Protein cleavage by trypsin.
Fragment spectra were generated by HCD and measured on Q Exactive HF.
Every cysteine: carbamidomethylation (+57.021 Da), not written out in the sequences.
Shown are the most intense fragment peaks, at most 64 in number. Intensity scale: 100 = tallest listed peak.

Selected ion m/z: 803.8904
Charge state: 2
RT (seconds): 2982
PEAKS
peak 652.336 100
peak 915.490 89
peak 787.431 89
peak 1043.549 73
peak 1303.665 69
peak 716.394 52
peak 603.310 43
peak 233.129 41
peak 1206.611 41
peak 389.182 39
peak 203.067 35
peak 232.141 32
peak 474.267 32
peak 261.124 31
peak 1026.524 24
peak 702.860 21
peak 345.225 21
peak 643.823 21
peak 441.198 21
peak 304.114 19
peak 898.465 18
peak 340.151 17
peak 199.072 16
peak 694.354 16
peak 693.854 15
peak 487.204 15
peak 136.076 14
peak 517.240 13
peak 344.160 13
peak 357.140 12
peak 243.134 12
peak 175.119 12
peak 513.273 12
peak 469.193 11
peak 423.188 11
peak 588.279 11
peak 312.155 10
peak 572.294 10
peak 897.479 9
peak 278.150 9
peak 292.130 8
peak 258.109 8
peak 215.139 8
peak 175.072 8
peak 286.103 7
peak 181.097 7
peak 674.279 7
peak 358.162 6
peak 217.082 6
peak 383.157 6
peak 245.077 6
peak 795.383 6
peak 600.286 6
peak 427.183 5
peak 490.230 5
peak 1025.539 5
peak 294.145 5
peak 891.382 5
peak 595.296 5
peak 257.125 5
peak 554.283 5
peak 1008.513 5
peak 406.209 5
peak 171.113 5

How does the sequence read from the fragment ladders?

The precursor at m/z 803.8904 with charge 2+ has a neutral mass of 1605.766 Da.

The y ladder begins at 19.018 (water plus a proton) and is read from the C-terminus:
y1 175.119: +156.101 = R
y2 232.141: +57.022 = G
y3 345.225: +113.084 = L/I
y4 474.267: +129.042 = E
y5 603.310: +129.043 = E
y6 716.394: +113.084 = L/I
y7 787.431: +71.037 = A
y8 915.490: +128.059 = Q
y9 1043.549: +128.059 = Q
y10 1206.611: +163.062 = Y
y11 1303.665: +97.054 = P
Subtracting the last y ion from MH+: 303.11 = a stretch of undetermined residues

From the N-terminus, the b series, with one proton (1.007) as its origin:
b2 203.067: +202.060 = maybe A + M, or D + S; order not shown
b3 304.114: +101.047 = T
b 891.382: +587.268 = a stretch of undetermined residues

Together the steps give [202.060]TPYQQALEELGR, with each open stretch written as its mass. Read L as L or I.

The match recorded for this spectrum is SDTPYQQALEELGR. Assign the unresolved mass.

SD accounts for the 202.060 gap (calc. 202.059).
Peptide mass: 1605.763 Da (calculated).

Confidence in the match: 99%
Peak identities: 136.076: immonium Y, 171.113: LG internal, 175.072: a2, 175.119: y1, 199.072: DT-H2O internal, 203.067: b2, 215.139: LE-CO internal, 217.082: DT internal, 232.141: y2, 233.129: PY-CO internal, 243.134: LE internal, 257.125: QQ internal, 261.124: PY internal, 286.103: b3-H2O, 292.130: YQ internal, 304.114: b3, 345.225: y3, 383.157: b4-H2O, 389.182: PYQ internal, 474.267: y4, 490.230: TPYQ internal, 513.273: y9-H2O++, 517.240: PYQQ internal, 588.279: PYQQA internal, 595.296: y10-NH3++, 603.310: y5, 643.823: y11-NH3++, 652.336: y11++, 674.279: b6-H2O, 693.854: y12-H2O++, 694.354: y12-H2O++ M+1, 702.860: y12++, 716.394: y6, 787.431: y7, 795.383: prec-NH3++, 891.382: b8, 897.479: y8-H2O, 898.465: y8-NH3, 915.490: y8, 1025.539: y9-H2O, 1026.524: y9-NH3, 1043.549: y9, 1206.611: y10, 1303.665: y11